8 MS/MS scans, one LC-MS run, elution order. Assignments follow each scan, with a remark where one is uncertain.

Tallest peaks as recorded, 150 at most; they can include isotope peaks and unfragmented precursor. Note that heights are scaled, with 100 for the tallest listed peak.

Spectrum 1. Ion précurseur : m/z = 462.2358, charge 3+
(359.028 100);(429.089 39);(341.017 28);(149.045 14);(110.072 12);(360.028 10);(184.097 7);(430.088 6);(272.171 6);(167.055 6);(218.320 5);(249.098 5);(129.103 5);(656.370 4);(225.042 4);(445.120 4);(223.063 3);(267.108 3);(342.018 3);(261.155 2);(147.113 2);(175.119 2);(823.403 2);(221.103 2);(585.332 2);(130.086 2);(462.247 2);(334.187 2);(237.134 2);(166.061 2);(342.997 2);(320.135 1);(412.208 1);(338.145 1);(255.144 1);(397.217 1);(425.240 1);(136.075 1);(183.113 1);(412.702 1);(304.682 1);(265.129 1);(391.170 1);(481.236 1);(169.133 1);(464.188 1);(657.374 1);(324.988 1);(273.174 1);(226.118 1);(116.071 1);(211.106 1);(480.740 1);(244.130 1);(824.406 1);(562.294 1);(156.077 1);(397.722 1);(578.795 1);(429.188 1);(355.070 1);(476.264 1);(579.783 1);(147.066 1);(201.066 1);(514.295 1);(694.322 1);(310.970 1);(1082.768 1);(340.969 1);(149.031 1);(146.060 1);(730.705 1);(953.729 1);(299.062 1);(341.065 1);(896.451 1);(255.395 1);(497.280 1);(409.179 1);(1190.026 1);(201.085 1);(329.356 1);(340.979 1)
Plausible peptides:
* K(succ)PVHPNDHVNK (90%)
Calculated monoisotopic mass: 1383.6895 Da; Bonds covered: 6 of 10; Protein match: Fumarate hydratase, mitochondrial (Fh, P97807); Location: 170-180; Precursor neutral mass: 1383.686 Da; Order not shown by the fragments: P2-V3, P5-D7, H8-V9
Ion assignments: {"110.072": "immonium H", "129.103": "y1-H2O", "261.155": "y2", "147.113": "y1", "823.403": "y7", "130.086": "y1-NH3", "412.208": "y7^2", "425.240": "b3", "480.740": "y8^2", "244.130": "y2-NH3", "824.406": "y7 isotope", "562.294": "b4", "578.795": "y10^2", "497.280": "y4"}

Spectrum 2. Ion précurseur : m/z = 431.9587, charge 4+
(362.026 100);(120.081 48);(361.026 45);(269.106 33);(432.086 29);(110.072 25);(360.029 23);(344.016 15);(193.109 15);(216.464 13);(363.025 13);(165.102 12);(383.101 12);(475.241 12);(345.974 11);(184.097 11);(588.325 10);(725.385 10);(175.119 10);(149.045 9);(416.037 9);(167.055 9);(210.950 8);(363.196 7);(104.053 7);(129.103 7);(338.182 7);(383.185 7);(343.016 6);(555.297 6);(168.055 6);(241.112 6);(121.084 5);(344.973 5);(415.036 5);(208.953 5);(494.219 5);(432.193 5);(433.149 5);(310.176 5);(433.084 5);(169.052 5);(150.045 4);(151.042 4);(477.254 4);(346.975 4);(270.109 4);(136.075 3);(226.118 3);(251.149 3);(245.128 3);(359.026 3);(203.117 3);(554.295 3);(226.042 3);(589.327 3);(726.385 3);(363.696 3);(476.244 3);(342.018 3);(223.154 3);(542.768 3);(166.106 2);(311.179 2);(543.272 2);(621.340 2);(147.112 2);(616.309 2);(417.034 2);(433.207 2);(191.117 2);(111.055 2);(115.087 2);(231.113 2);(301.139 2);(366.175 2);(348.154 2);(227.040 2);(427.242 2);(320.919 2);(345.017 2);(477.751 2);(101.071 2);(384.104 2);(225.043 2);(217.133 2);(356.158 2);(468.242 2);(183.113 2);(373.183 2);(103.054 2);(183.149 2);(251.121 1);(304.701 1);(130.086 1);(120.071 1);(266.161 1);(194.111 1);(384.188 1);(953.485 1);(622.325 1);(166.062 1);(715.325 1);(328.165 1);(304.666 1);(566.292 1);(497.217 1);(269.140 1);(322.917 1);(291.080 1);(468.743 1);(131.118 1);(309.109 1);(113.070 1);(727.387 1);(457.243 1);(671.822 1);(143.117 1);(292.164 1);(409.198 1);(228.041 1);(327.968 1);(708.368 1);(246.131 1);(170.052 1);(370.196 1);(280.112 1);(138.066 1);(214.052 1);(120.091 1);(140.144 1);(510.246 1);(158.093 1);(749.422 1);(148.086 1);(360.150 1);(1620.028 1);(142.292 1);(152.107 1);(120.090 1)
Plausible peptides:
* HMPQFMK(succ)HLHYR (99%)
Calculated monoisotopic mass: 1723.8075 Da; Bonds covered: 9 of 11; Protein match: Oligoribonuclease, mitochondrial (Rexo2, Q9D8S4); Location: 154-165; Precursor neutral mass: 1723.806 Da; Order not shown by the fragments: H1-M2, P3-Q4
Ion assignments: {"120.081": "immonium F", "269.106": "b2", "110.072": "immonium H", "475.241": "y3", "588.325": "y4", "725.385": "y5", "175.119": "y1", "363.196": "y5^2", "104.053": "immonium M", "338.182": "y2", "241.112": "a2", "121.084": "immonium F isotope", "494.219": "b4", "477.254": "y6^2", "270.109": "b2 isotope", "136.075": "immonium Y", "589.327": "y4 isotope", "726.385": "y5 isotope", "363.696": "y5^2 isotope", "476.244": "y3 isotope", "542.768": "y7^2", "543.272": "y7^2 isotope", "616.309": "y8^2", "477.751": "y6^2 isotope", "101.071": "immonium Q", "497.217": "int. MK(succ)H", "727.387": "y5 2nd isotope", "671.822": "y9-NH3^2", "158.093": "y1-NH3"}

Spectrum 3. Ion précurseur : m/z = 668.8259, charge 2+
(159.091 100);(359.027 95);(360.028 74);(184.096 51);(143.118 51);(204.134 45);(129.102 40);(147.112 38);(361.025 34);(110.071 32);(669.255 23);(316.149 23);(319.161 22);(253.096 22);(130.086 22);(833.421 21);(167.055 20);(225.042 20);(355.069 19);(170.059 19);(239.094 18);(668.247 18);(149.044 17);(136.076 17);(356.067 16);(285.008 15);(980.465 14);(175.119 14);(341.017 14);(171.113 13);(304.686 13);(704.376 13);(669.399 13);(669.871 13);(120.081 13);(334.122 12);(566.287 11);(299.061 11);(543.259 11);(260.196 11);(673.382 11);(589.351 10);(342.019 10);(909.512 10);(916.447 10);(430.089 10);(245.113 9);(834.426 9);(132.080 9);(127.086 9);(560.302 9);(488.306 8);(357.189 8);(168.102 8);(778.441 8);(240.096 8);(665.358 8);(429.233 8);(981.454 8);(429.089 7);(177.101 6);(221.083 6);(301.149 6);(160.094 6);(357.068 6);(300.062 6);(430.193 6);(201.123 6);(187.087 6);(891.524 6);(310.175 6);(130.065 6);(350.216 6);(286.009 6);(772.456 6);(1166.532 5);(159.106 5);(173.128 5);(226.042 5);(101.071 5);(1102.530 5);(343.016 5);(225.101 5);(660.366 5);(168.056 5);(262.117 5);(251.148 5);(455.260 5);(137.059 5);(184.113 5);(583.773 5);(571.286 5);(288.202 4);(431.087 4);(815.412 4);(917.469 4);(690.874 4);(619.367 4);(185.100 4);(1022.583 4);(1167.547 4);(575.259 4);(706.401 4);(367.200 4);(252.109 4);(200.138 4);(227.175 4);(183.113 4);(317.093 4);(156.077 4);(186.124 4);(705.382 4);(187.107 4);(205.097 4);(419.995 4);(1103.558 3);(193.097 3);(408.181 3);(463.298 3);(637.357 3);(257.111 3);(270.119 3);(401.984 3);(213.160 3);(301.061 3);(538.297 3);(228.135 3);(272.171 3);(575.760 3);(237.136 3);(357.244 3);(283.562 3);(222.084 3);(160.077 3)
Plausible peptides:
* AVWM(ox)EDTK(succ)LK (99%)
Calculated monoisotopic mass: 1335.6381 Da; Bonds covered: 8 of 9; Precursor neutral mass: 1335.637 Da; Order not shown by the fragments: A1-V2
Ion assignments: {"159.091": "immonium W", "143.118": "a2", "129.102": "y1-H2O", "147.112": "y1", "130.086": "y1-NH3", "833.421": "y6", "980.465": "y7", "171.113": "b2", "704.376": "y5", "260.196": "y2", "589.351": "y4", "834.426": "y6 isotope", "488.306": "y3", "357.189": "b3", "160.094": "immonium W isotope", "1166.532": "y8", "583.773": "y8^2", "815.412": "y6-H2O", "575.259": "y8-NH3^2", "705.382": "y5 isotope", "575.760": "y8-NH3^2 isotope"}

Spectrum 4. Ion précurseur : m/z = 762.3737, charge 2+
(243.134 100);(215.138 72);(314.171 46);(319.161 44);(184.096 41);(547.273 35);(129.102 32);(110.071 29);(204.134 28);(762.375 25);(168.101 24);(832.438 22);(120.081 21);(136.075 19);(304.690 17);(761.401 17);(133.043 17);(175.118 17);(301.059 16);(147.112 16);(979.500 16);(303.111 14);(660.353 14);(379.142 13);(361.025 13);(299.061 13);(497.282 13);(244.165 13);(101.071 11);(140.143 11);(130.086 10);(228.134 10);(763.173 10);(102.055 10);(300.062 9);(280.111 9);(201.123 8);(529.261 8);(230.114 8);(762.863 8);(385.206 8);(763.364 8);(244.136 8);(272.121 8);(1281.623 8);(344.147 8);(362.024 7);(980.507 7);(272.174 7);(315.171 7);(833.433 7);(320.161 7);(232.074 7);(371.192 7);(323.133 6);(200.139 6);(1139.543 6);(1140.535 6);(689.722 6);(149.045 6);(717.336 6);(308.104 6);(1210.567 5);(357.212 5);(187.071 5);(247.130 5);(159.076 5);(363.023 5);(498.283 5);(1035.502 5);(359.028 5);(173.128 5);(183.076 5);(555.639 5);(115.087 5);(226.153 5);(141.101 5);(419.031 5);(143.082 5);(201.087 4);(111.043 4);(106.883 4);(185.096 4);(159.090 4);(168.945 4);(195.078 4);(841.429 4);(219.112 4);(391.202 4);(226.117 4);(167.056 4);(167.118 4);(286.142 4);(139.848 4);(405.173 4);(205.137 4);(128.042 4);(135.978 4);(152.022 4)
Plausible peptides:
* IEAAC(cam)FATIK(succ)DGK (99%)
Calculated monoisotopic mass: 1522.7337 Da; Bonds covered: 10 of 12; Protein match: Isocitrate dehydrogenase [NAD] subunit alpha, mitochondrial (Idh3a, Q9D6R2); Location: 327-339; Precursor neutral mass: 1522.733 Da; Order not shown by the fragments: I1-E2, A7-T8
Ion assignments: {"243.134": "b2", "215.138": "a2", "314.171": "b3", "319.161": "y3", "547.273": "y4", "129.102": "y1-H2O", "204.134": "y2", "762.375": "prec^2", "832.438": "y7", "120.081": "immonium F", "133.043": "immonium C(cam)", "147.112": "y1", "979.500": "y8", "303.111": "int. AAC(cam)", "660.353": "y5", "379.142": "int. AC(cam)F", "130.086": "y1-NH3", "102.055": "immonium E", "280.111": "int. C(cam)F-CO", "529.261": "y4-H2O", "385.206": "b4", "244.136": "b2 isotope", "272.121": "int. EAA", "1281.623": "y11", "344.147": "int. K(succ)D", "980.507": "y8 isotope", "320.161": "int. FAT", "232.074": "int. AC(cam)", "1139.543": "y9", "308.104": "int. C(cam)F", "1210.567": "y10", "357.212": "a4", "183.076": "int. EA-H2O", "115.087": "int. AA-CO", "143.082": "int. AA", "201.087": "int. EA", "219.112": "int. FA", "205.137": "y2 isotope"}

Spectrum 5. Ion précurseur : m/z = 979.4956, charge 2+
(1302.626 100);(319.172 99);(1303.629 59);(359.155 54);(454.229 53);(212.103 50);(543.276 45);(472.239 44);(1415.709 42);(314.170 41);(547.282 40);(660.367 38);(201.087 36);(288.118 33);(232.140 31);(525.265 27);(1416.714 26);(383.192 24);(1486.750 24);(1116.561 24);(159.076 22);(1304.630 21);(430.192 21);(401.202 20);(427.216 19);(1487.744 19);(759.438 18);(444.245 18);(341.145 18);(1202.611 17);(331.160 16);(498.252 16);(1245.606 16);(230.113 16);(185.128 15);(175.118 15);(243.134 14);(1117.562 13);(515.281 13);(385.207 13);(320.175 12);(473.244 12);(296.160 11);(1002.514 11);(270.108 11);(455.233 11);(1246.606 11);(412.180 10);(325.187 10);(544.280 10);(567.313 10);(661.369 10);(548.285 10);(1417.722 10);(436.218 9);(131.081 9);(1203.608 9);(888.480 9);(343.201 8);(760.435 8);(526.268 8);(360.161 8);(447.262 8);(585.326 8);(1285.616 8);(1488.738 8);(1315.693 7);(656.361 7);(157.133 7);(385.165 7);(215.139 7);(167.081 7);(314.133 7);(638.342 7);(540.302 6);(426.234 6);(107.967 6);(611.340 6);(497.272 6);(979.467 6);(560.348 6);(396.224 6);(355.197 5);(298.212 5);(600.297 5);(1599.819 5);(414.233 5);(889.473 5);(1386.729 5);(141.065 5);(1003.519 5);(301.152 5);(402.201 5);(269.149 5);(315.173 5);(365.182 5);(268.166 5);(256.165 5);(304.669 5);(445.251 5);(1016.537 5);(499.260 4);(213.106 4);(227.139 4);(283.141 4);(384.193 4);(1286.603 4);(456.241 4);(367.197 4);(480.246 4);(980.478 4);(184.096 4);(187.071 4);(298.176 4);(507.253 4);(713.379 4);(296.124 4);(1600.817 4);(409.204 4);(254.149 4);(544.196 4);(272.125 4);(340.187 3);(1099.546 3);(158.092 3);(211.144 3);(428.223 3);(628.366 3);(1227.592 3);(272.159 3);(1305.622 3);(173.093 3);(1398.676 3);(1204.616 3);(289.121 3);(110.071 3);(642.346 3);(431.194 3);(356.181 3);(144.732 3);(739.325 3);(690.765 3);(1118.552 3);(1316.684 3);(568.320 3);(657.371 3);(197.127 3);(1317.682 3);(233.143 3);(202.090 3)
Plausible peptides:
* ASAELALGENNEVLK(succ)SGR (99%)
Calculated monoisotopic mass: 1956.9752 Da; Bonds covered: 16 of 17; Protein match: Aspartate aminotransferase, mitochondrial (Got2, P05202); Location: 108-125; Precursor neutral mass: 1956.977 Da; Order not shown by the fragments: A1-S2
Ion assignments: {"1302.626": "y11", "319.172": "y3", "1303.629": "y11 isotope", "359.155": "b4", "454.229": "b5-H2O", "212.103": "b3-H2O", "543.276": "b6", "472.239": "b5", "1415.709": "y12", "314.170": "int. AEL", "547.282": "y4", "660.367": "y5", "201.087": "int. AE", "288.118": "int. SAE", "232.140": "y2", "525.265": "b6-H2O", "1416.714": "y12 isotope", "1486.750": "y13", "1116.561": "y9", "159.076": "b2", "1304.630": "y11 2nd isotope", "401.202": "int. SAEL", "1487.744": "y13 isotope", "759.438": "y6", "444.245": "a5", "341.145": "b4-H2O", "331.160": "a4", "1245.606": "y10", "230.113": "b3", "185.128": "int. LA", "175.118": "y1", "243.134": "int. EL", "1117.562": "y9 isotope", "515.281": "a6", "385.207": "int. AELA", "320.175": "y3 isotope", "473.244": "b5 isotope", "296.160": "int. AEL-H2O", "1002.514": "y8", "270.108": "int. SAE-H2O", "455.233": "b5-H2O isotope", "1246.606": "y10 isotope", "544.280": "b6 isotope", "661.369": "y5 isotope", "548.285": "y4 isotope", "1417.722": "y12 2nd isotope", "131.081": "a2", "888.480": "y7", "760.435": "y6 isotope", "526.268": "b6-H2O isotope", "360.161": "b4 isotope", "1488.738": "y13 2nd isotope", "656.361": "b7", "157.133": "int. LA-CO", "215.139": "int. EL-CO", "298.212": "int. LAL", "1599.819": "y14", "141.065": "b2-H2O", "1003.519": "y8 isotope", "402.201": "int. SAEL isotope", "315.173": "int. AEL isotope", "445.251": "a5 isotope", "213.106": "b3-H2O isotope", "456.241": "int. NEVL", "187.071": "int. GE", "713.379": "b8", "1600.817": "y14 isotope", "1099.546": "y9-NH3", "158.092": "y1-NH3", "628.366": "a7", "1227.592": "y10-H2O", "1305.622": "y11 3rd isotope", "173.093": "int. AE-CO", "1398.676": "y12-NH3", "289.121": "int. SAE isotope", "657.371": "b7 isotope", "233.143": "y2 isotope", "202.090": "int. AE isotope"}

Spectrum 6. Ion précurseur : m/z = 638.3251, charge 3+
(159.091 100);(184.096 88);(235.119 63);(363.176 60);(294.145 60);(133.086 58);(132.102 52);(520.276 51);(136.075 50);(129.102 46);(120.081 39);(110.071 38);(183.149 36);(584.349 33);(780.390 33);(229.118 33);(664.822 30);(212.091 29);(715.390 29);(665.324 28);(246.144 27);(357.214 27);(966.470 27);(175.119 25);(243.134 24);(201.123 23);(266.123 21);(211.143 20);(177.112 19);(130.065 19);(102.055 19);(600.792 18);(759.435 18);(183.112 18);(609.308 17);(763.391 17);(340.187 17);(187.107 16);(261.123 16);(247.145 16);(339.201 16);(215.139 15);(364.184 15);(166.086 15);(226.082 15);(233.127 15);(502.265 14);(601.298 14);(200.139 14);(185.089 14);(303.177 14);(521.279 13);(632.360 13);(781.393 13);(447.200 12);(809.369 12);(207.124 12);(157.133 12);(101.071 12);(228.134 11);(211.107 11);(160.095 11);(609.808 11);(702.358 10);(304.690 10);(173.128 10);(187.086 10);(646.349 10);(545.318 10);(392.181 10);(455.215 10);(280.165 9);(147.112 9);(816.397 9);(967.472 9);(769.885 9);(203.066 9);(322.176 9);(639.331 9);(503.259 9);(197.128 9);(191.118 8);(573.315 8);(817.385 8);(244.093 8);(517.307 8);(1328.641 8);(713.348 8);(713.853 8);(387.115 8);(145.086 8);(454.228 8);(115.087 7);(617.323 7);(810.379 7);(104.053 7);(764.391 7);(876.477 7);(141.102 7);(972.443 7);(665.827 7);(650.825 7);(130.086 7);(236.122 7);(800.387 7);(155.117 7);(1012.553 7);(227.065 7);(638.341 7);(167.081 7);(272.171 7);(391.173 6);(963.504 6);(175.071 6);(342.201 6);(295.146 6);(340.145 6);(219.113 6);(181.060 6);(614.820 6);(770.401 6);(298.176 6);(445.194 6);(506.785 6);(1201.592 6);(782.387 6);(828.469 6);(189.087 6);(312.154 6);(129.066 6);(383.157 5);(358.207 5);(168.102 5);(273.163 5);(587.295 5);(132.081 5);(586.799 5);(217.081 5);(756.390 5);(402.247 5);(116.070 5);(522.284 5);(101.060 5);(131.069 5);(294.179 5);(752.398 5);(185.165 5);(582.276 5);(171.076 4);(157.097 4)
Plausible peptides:
* KK(succ)YPYWPHQPIENL (95%)
Calculated monoisotopic mass: 1911.9519 Da; Bonds covered: 11 of 13; Protein match: ATP synthase peripheral stalk subunit d, mitochondrial (Atp5pd, Q9DCX2); Location: 148-161; Precursor neutral mass: 1911.953 Da; Order not shown by the fragments: K1-K2, P7-H8
Ion assignments: {"159.091": "immonium W", "363.176": "int. PHQ", "132.102": "y1", "520.276": "b3", "136.075": "immonium Y", "110.071": "immonium H", "780.390": "b5", "229.118": "y2-NH3", "664.822": "b9^2", "665.324": "b9^2 isotope", "246.144": "y2", "357.214": "b2", "966.470": "b6", "102.055": "immonium E", "600.792": "b8^2", "340.187": "b2-NH3", "339.201": "b2-H2O", "502.265": "b3-H2O", "601.298": "b8^2 isotope", "521.279": "b3 isotope", "781.393": "b5 isotope", "447.200": "int. PYW", "809.369": "int. PYWPHQ", "101.071": "immonium Q", "228.134": "y2-H2O", "160.095": "immonium W isotope", "702.358": "int. PHQPIE", "967.472": "b6 isotope", "769.885": "b11^2", "573.315": "int. PHQPI", "1328.641": "b9", "713.348": "b10^2", "713.853": "b10^2 isotope", "454.228": "int. PIEN", "617.323": "b4", "810.379": "int. PYWPHQ isotope", "665.827": "b9^2 2nd isotope", "522.284": "b3 2nd isotope", "752.398": "a5"}

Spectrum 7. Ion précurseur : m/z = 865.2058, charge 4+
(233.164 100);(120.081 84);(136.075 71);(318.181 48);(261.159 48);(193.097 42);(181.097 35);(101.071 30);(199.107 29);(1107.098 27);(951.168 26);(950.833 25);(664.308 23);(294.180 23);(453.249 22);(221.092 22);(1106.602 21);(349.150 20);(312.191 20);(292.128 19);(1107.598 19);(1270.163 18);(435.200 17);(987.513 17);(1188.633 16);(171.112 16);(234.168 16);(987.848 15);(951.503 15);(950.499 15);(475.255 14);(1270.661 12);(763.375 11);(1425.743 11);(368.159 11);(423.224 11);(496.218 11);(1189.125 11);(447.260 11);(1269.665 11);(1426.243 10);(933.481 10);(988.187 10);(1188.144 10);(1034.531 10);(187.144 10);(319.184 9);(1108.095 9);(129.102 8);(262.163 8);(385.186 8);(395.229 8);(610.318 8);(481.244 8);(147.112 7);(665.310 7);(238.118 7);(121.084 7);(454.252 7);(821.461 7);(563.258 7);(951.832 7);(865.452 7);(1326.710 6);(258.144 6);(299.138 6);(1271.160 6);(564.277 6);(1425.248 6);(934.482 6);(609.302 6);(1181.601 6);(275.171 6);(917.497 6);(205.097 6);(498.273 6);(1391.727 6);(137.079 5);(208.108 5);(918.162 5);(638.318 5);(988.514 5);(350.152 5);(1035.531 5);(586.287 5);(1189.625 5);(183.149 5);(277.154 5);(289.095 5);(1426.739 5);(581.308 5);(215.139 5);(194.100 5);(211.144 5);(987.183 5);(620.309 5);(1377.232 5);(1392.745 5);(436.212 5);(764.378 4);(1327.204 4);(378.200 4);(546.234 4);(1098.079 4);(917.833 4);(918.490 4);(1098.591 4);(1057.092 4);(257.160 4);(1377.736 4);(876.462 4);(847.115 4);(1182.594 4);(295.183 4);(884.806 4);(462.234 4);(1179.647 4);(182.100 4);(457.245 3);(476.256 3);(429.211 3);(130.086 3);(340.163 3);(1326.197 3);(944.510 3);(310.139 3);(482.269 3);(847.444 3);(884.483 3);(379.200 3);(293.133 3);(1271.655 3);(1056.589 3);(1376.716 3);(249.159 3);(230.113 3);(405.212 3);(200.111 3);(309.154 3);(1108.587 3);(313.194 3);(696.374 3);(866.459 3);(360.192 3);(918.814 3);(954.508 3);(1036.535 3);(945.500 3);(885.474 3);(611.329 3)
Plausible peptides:
* LFGYQPTIYYPK(succ)RPNKPLFTGLVTQC(cam)QK (85%)
* LFGYQPTIYYPKRPNK(succ)PLFTGLVTQC(cam)QK (15%)
Calculated monoisotopic mass: 3456.7904 Da; Bonds covered: 20 of 27; Protein match: NAD(P)H-hydrate epimerase (Naxe, Q8K4Z3); Location: 127-154; Precursor neutral mass: 3456.794 Da; Order not shown by the fragments: L1-F2, P11-K16, P17-L18
Ion assignments, assuming the first: {"233.164": "a2", "120.081": "immonium F", "136.075": "immonium Y", "318.181": "b3", "261.159": "b2", "193.097": "int. GY-CO", "181.097": "int. PT-H2O", "101.071": "immonium Q", "199.107": "int. PT", "1107.098": "y18^2 isotope", "951.168": "y23^3 2nd isotope", "950.833": "y23^3 isotope", "664.308": "y5", "294.180": "int. PTI-H2O", "453.249": "a4", "221.092": "int. GY", "1106.602": "y18^2", "349.150": "int. GYQ", "312.191": "int. PTI", "292.128": "int. YQ", "1107.598": "y18^2 2nd isotope", "1270.163": "y20^2 isotope", "435.200": "y3", "171.112": "int. GL", "234.168": "a2 isotope", "951.503": "y23^3 3rd isotope", "950.499": "y23^3", "475.255": "int. PTIY", "1270.661": "y20^2 2nd isotope", "763.375": "y6", "1425.743": "y23^2 isotope", "368.159": "int. FGY", "496.218": "int. FGYQ", "1269.665": "y20^2", "1426.243": "y23^2 2nd isotope", "933.481": "y8", "1188.144": "y19^2", "1034.531": "y9", "187.144": "int. TI-CO", "319.184": "b3 isotope", "1108.095": "y18^2 3rd isotope", "129.102": "y1-H2O", "262.163": "b2 isotope", "481.244": "b4", "147.112": "y1", "665.310": "y5 isotope", "121.084": "immonium F isotope", "454.252": "a4 isotope", "821.461": "int. PK(succ)RPNK", "563.258": "y4", "1326.710": "y21^2 isotope", "258.144": "y2-NH3", "1271.160": "y20^2 3rd isotope", "1425.248": "y23^2", "934.482": "y8 isotope", "609.302": "b5", "1181.601": "y10", "275.171": "y2", "205.097": "int. FG", "1391.727": "y12", "137.079": "immonium Y isotope", "638.318": "int. PTIYY", "350.152": "int. GYQ isotope", "1035.531": "y9 isotope", "183.149": "int. PL-CO", "277.154": "int. IY", "289.095": "int. QC(cam)", "1426.739": "y23^2 3rd isotope", "581.308": "a5", "215.139": "int. TI", "194.100": "int. GY-CO isotope", "211.144": "int. PL", "764.378": "y6 isotope", "1327.204": "y21^2 2nd isotope", "378.200": "int. TIY", "546.234": "y4-NH3", "1098.079": "y18-NH3^2", "257.160": "y2-H2O", "876.462": "y7", "1182.594": "y10 isotope", "295.183": "int. PTI-H2O isotope", "182.100": "int. PT-H2O isotope", "476.256": "int. PTIY isotope", "130.086": "y1-NH3", "1326.197": "y21^2", "482.269": "int. PK(succ)R", "884.483": "y21^3", "293.133": "int. YQ isotope", "1376.716": "y22^2", "249.159": "int. IY-CO", "230.113": "int. TQ", "200.111": "int. PT isotope", "313.194": "int. PTI isotope", "696.374": "y12^2", "360.192": "int. TIY-H2O", "1036.535": "y9 2nd isotope"}

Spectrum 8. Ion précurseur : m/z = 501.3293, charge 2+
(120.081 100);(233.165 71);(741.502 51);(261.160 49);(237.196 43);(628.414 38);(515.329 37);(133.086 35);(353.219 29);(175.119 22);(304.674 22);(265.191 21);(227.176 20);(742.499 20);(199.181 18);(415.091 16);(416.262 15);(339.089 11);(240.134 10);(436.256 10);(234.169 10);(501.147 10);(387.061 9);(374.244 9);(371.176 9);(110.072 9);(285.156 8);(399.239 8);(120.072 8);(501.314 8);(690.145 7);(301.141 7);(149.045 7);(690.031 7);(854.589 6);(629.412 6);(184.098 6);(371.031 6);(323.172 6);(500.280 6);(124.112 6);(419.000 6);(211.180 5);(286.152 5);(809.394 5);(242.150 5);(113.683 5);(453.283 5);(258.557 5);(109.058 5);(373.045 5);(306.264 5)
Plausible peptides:
* FLLLVLQR (50%)
* FIILVLQR (50%)
Precursor neutral mass: 1000.644 Da
Ion assignments, assuming the first: {"120.081": "immonium F", "233.165": "a2", "741.502": "y6", "261.160": "b2", "628.414": "y5", "515.329": "y4", "175.119": "y1", "227.176": "int. LL", "742.499": "y6 isotope", "199.181": "int. LL-CO", "416.262": "y3", "234.169": "a2 isotope", "374.244": "b3", "399.239": "y3-NH3", "854.589": "y7", "286.152": "y2-NH3", "242.150": "int. LQ"}

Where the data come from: The sample material stems from Mus musculus. The sample: strain: C57BL/6; material: brain tissue; treatment: sham (saline injection); time: 3 days after surgery; extract: succinyllysine-enriched peptides. Proteolysis was carried out with trypsin. Instrument = Q Exactive HF; fragmentation = HCD.